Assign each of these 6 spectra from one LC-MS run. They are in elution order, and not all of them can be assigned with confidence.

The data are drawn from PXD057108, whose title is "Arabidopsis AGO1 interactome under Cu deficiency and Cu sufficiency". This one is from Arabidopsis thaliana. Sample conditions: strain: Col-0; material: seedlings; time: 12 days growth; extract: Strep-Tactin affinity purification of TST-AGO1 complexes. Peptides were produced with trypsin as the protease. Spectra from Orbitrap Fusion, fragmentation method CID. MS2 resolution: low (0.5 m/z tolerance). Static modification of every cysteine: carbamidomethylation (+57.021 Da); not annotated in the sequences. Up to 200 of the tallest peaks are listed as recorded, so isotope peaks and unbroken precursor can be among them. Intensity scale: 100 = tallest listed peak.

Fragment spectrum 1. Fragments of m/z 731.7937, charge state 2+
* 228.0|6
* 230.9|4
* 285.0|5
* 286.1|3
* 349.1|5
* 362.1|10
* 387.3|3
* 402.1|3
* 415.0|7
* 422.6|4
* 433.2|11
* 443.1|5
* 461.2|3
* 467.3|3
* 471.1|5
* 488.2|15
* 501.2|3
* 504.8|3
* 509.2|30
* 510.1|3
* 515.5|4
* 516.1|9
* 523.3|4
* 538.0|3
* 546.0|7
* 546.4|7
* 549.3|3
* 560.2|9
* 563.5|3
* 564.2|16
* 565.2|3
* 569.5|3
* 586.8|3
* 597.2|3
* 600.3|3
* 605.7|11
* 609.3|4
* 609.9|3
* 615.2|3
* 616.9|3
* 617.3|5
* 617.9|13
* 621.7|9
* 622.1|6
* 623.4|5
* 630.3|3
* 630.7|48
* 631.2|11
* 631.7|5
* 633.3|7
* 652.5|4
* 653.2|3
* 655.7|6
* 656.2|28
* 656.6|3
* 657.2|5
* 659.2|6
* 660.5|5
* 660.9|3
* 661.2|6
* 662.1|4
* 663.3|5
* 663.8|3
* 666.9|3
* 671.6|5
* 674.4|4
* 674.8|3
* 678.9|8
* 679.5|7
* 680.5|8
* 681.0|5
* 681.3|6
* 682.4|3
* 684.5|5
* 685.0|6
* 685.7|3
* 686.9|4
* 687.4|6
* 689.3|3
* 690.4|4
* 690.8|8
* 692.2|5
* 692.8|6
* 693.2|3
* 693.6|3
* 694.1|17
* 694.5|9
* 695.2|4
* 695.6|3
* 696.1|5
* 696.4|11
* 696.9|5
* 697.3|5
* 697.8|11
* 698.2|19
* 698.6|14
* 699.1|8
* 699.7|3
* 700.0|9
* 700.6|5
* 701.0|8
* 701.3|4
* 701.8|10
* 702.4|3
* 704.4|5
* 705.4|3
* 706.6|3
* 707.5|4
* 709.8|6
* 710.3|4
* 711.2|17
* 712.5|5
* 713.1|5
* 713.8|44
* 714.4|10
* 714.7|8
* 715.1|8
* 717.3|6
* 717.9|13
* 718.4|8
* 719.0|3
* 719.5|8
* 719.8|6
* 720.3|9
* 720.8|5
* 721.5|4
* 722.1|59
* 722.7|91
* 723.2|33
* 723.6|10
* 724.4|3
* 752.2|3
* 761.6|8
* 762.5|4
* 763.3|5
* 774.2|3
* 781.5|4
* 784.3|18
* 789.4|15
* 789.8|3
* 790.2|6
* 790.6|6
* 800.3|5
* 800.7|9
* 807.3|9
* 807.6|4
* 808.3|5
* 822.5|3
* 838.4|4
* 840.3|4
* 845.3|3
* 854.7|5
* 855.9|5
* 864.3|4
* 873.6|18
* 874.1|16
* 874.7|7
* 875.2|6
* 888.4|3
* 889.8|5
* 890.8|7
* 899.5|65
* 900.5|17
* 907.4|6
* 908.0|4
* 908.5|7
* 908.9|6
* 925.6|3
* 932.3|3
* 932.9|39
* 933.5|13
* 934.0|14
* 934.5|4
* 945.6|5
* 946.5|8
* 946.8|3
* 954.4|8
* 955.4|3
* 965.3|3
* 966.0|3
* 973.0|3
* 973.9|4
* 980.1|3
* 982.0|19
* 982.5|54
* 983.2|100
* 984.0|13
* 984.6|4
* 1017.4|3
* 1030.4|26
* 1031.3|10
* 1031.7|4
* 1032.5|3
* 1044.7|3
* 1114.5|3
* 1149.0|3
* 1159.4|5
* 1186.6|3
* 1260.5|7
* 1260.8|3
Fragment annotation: 349.1 (y3), 509.2 (y4), 656.2 (y5), 784.3 (y7), 899.5 (y8), 1030.4 (y9), 630.7 (y11^2+), 696.4 (y12^2+), 433.2 (b4), 564.2 (b5), 807.3 (b8), 954.4 (b9), 1114.5 (b10), 661.2 (b6-H2O), 722.7 (precursor-H2O^2+), 510.1 (y4 13C), 565.2 (b5 13C), 900.5 (y8 13C), 955.4 (b9 13C), 1031.3 (y9 13C)
Suggested sequence: AMTEMN(deam)GAFCSSR
Assignment confidence: 0.99
Lower-ranked matches: none
PTMs: deamidation on N6
Backbone bonds with an ion: 8 of 12

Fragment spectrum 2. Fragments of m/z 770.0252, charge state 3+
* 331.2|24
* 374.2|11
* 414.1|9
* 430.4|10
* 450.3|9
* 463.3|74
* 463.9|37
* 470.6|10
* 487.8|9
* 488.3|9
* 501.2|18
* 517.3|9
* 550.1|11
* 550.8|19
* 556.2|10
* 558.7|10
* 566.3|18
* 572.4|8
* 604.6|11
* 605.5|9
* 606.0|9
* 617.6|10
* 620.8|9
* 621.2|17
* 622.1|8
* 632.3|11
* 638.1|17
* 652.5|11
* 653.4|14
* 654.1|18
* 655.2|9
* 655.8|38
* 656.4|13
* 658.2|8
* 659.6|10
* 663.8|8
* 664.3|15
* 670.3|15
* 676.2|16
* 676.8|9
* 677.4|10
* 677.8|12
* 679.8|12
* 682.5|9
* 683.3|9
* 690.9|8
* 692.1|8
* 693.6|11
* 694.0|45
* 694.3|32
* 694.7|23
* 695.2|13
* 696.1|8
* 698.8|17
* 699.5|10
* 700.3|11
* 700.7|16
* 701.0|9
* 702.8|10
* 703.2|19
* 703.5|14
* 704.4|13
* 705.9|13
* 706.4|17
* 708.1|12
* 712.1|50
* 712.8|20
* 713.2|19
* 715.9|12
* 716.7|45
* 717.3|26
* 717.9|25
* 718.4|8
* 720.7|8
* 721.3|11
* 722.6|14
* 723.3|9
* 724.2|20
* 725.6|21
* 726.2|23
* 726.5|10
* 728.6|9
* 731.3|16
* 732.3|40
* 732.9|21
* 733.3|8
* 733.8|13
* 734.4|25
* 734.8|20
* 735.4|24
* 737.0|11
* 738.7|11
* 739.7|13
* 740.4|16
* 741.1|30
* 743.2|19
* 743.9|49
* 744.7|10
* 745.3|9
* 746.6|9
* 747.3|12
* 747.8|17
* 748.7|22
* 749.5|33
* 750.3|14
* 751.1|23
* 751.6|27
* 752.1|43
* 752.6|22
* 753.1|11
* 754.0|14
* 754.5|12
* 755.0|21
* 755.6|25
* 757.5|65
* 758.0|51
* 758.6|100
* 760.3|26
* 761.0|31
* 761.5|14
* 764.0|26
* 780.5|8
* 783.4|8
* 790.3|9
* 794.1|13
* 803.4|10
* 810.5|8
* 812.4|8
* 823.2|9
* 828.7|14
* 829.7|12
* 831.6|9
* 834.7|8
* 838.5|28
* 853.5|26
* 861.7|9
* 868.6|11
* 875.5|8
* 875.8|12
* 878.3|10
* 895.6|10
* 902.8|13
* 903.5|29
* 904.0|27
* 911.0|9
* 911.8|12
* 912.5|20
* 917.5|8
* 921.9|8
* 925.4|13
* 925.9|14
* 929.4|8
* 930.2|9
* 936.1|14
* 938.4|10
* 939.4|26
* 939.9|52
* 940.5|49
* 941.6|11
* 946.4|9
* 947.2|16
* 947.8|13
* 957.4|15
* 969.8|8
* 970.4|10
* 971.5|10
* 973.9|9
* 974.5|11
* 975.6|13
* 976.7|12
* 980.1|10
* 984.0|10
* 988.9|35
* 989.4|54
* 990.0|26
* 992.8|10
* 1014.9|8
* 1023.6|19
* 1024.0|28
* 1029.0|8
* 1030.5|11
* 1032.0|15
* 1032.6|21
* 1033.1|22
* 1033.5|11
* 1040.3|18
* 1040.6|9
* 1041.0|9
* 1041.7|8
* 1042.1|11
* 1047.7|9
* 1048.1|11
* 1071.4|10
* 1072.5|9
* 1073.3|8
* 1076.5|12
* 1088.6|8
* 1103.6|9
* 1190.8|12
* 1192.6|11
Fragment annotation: 331.2 (y3), 430.4 (y4), 501.2 (y5), 632.3 (y6), 703.2 (y7), 875.5 (y9), 414.1 (b5), 716.7 (b16^2+), 939.9 (b21^2+), 989.4 (b22^2+), 758.6 (b17-H2O^2+)
Suggested sequence: AEAAAAGGGNVFDEGDTAAMAVSPK isolated at M+1
Assignment confidence: 0.75
Lower-ranked matches: anything else (confidence 0.25)

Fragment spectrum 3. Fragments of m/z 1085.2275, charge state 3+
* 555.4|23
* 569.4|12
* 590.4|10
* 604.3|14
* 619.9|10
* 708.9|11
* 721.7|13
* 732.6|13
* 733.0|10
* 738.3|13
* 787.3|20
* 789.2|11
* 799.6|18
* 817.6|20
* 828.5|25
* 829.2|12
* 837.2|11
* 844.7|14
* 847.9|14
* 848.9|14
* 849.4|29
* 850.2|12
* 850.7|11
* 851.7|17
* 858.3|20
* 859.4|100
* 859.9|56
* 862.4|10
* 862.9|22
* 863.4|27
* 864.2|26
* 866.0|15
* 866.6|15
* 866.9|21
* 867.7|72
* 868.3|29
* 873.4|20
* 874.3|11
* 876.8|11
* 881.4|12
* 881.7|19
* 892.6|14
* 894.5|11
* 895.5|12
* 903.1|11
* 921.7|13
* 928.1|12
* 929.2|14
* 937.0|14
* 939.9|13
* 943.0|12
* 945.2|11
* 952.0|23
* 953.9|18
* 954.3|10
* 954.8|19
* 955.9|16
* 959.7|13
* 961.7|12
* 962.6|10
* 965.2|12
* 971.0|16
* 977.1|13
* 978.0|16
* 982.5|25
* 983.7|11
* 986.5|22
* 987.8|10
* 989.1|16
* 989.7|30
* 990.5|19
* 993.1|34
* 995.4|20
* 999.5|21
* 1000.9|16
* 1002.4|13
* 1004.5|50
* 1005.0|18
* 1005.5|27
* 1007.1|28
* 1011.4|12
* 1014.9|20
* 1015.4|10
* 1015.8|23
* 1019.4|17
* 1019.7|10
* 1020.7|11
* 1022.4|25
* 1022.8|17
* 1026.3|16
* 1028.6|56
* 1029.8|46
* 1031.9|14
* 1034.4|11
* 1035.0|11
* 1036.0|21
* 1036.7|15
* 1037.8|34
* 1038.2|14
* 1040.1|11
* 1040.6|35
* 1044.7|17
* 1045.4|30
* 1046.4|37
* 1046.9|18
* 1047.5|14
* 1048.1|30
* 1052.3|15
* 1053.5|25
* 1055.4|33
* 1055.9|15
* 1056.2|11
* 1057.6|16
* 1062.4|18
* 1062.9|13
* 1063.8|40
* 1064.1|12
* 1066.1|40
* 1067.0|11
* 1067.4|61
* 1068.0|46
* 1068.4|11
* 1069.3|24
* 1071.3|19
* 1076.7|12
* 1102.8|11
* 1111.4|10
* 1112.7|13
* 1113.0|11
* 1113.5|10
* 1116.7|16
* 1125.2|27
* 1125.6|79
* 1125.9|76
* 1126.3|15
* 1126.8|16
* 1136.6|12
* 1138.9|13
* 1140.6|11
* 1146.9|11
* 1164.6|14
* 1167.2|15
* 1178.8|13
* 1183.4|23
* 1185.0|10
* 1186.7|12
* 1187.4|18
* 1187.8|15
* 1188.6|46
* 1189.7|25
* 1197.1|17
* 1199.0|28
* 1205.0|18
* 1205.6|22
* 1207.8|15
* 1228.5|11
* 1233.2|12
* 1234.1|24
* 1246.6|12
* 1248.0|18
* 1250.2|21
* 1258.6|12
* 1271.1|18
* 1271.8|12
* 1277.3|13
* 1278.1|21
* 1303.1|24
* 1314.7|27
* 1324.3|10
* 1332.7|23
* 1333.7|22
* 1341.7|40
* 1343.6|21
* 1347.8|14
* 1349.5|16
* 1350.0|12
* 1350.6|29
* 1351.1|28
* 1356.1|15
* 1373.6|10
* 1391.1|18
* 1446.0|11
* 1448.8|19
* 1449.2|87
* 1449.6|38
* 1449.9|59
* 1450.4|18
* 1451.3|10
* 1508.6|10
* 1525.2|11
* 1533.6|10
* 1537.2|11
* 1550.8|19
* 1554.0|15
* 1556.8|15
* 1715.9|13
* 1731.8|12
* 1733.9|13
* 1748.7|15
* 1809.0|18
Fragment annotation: 555.4 (y6), 881.4 (y10), 982.5 (y11), 1556.8 (y17), 1028.6 (y21^2+), 1125.6 (y23^2+), 1004.5 (b9), 1136.6 (b21^2+), 1187.4 (b22^2+), 1314.7 (b25^2+), 1449.2 (b28^2+), 983.7 (y11 13C)
Suggested sequence: AILSEFTEIPPEN(deam)RVPSSTTTTPASAPTPAAV
Assignment confidence: 0.50
Lower-ranked matches: AILSEFTEIPPENRVPSSTTTTPASAPTPAAV isolated at M+1 (confidence 0.30); anything else (confidence 0.20)
Either deamidation, or the instrument picked a heavier isotope.

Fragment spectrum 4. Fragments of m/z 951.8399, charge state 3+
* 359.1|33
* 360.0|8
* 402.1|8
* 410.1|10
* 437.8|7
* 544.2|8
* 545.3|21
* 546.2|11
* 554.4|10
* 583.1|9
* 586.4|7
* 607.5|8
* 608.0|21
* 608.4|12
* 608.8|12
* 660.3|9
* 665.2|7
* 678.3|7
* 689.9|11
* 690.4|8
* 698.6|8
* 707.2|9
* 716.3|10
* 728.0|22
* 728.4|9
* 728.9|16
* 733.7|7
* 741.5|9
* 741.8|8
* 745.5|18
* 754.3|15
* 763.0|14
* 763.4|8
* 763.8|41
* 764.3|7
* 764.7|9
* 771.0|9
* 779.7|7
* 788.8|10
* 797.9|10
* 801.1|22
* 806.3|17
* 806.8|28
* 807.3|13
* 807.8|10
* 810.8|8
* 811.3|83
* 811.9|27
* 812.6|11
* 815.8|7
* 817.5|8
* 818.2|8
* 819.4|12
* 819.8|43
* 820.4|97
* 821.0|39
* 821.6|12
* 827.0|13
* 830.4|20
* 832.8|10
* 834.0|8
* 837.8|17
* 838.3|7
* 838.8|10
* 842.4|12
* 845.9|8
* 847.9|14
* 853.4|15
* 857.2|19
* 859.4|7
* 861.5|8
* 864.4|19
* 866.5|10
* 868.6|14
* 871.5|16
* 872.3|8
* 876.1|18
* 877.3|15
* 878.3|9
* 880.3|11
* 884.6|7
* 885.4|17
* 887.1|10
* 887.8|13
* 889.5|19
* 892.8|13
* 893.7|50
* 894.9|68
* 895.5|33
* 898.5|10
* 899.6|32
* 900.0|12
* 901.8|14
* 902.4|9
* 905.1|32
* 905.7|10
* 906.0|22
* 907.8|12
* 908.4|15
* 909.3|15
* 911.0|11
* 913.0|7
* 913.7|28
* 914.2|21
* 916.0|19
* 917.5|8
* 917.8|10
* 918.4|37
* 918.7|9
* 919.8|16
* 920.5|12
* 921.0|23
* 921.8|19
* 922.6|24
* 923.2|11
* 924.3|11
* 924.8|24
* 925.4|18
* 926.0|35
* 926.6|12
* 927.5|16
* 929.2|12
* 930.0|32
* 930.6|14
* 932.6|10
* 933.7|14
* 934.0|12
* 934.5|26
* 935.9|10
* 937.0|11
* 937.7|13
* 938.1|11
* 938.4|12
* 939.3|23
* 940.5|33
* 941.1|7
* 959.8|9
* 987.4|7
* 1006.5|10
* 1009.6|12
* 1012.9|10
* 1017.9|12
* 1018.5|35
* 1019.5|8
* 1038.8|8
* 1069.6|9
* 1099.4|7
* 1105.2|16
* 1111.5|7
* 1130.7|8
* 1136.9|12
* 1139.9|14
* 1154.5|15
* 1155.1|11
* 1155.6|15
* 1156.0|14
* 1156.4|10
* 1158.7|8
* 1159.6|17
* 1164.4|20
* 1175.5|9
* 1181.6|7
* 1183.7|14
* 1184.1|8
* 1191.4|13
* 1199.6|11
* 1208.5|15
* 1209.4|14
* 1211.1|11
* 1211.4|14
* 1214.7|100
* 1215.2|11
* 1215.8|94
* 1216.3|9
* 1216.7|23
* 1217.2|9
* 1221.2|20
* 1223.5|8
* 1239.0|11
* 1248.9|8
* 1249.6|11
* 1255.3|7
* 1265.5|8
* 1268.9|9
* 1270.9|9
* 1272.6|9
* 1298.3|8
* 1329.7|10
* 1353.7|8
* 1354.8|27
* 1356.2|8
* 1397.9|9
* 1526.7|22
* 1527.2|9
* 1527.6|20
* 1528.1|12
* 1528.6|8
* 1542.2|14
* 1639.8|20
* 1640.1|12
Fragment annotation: 359.1 (y3), 545.3 (y5), 830.4 (y8), 917.5 (y9), 1018.5 (y10), 1214.7 (y12), 779.7 (y15^2+), 864.4 (y17^2+), 929.2 (y18^2+), 1526.7 (b14), 763.8 (b14^2+), 1639.8 (b15), 820.4 (b15^2+), 918.4 (b17^2+), 1183.7 (b23^2+), 1099.4 (y11-H2O), 690.4 (b13-H2O^2+), 1155.1 (b22^2+ or y22-H2O^2+), 360.0 (y3 13C), 1019.5 (y10 13C)
Suggested sequence: EGQVIGYLHQ(deam)LGTELPVTSDVAGEVLK
Assignment confidence: 0.65
Lower-ranked matches: EGQVIGYLHQLGTELPVTSDVAGEVLK isolated at M+1 (confidence 0.10); anything else (confidence 0.25)
Either deamidation, or the instrument picked a heavier isotope.

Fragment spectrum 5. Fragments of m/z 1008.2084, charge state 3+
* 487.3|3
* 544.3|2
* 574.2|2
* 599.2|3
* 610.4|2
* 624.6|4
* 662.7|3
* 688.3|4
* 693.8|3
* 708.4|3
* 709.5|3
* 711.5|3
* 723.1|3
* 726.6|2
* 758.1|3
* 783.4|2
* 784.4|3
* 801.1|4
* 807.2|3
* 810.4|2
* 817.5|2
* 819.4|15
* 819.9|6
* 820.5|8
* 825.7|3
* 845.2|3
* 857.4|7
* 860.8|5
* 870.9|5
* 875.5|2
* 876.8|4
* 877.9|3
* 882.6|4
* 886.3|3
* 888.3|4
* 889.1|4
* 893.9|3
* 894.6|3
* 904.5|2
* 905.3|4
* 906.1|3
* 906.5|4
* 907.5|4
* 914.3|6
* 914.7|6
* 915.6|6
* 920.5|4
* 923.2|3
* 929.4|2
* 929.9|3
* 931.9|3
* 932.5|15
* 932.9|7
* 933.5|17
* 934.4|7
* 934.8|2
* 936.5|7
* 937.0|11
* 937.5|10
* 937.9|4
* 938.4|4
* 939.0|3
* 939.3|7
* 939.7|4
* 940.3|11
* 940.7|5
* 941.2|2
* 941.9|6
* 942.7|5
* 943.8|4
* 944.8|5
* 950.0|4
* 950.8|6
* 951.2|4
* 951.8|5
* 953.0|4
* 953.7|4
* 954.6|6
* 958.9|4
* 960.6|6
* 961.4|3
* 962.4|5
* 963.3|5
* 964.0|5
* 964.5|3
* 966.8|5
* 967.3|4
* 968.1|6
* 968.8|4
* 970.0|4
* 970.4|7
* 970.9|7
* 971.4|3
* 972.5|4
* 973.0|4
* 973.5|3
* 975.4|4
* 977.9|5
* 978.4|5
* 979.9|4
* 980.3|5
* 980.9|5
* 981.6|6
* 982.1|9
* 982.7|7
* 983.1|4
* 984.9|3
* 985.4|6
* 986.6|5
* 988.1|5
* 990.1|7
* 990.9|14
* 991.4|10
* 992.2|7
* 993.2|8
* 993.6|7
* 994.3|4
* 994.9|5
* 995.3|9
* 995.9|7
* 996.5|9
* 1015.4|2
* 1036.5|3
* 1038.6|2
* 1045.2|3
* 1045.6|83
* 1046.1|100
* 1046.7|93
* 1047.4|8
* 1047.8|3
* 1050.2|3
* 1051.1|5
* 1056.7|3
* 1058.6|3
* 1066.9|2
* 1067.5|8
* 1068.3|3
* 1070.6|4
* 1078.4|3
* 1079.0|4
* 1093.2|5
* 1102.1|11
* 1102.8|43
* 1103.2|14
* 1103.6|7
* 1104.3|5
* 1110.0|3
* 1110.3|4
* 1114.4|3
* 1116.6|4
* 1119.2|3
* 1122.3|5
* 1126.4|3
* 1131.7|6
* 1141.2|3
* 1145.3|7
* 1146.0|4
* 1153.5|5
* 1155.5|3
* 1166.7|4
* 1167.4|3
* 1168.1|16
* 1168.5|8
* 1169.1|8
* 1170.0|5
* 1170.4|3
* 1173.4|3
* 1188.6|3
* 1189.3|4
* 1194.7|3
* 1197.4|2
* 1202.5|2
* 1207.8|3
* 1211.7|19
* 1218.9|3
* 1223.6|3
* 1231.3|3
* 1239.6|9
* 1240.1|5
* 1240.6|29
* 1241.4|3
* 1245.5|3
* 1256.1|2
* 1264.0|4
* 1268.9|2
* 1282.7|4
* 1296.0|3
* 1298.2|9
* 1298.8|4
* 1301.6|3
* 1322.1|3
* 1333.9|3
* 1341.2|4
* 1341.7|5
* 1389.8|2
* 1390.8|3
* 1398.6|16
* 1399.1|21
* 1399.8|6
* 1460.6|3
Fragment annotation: 1194.7 (y11), 933.5 (y17^2+), 1046.1 (y19^2+), 1102.8 (y20^2+), 1168.1 (y21^2+), 1211.7 (y22^2+), 1240.6 (y23^2+), 1399.1 (y26^2+), 544.3 (b5), 688.3 (b7), 819.4 (b8), 932.5 (b9)
Suggested sequence: LIDSDGSMIPELIN(deam)SLELVRPSGRPQGK
Assignment confidence: 0.70
Lower-ranked matches: LIDSDGSMIPELINSLELVRPSGRPQ(deam)GK (confidence 0.15); anything else (confidence 0.15)

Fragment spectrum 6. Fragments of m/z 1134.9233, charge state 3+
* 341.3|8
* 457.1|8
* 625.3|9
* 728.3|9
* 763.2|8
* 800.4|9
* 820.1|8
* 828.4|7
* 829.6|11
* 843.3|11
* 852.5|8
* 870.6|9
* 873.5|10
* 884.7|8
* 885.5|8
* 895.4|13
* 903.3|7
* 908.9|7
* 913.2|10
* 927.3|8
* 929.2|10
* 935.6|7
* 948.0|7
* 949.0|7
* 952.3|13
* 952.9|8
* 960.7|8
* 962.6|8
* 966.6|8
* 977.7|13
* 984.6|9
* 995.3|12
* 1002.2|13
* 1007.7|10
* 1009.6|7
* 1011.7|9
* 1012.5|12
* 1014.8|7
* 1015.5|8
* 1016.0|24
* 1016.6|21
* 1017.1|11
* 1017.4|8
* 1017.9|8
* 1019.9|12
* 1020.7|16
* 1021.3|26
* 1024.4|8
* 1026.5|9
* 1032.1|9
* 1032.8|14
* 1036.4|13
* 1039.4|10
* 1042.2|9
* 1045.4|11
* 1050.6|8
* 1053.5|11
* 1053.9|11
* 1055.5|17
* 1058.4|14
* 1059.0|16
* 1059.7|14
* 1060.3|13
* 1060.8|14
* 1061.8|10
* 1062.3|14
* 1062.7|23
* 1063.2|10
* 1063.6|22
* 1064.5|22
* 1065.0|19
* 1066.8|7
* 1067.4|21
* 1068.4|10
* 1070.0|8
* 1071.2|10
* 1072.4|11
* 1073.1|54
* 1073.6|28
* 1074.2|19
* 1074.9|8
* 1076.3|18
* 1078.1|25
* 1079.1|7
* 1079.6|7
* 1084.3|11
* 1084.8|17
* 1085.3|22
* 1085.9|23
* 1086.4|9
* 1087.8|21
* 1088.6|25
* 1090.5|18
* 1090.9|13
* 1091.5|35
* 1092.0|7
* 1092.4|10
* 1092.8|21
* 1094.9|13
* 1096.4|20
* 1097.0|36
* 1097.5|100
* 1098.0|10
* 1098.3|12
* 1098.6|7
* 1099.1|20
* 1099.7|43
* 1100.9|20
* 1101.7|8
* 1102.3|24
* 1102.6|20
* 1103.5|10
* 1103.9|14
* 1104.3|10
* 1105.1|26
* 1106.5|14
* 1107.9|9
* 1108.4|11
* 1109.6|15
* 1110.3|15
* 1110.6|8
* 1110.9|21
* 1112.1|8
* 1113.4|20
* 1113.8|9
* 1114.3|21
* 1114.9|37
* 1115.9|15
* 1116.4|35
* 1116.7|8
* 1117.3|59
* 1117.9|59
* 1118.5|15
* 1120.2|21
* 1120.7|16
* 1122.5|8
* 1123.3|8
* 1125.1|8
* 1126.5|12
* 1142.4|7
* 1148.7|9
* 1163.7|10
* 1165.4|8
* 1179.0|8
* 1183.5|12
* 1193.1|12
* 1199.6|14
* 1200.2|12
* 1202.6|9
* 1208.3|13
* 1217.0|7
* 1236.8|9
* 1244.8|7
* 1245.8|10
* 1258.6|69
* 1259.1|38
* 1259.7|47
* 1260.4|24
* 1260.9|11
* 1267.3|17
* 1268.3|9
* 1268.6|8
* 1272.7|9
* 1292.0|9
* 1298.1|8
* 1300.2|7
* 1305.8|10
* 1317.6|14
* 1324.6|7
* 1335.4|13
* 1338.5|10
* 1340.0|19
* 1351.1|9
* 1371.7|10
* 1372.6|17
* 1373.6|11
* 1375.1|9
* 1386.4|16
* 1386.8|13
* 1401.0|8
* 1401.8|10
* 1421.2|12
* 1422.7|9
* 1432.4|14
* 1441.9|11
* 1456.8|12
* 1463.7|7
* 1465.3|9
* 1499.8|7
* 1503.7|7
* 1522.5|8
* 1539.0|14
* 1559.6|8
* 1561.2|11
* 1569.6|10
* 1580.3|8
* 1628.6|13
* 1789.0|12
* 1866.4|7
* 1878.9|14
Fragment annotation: -
Suggested sequence: unidentified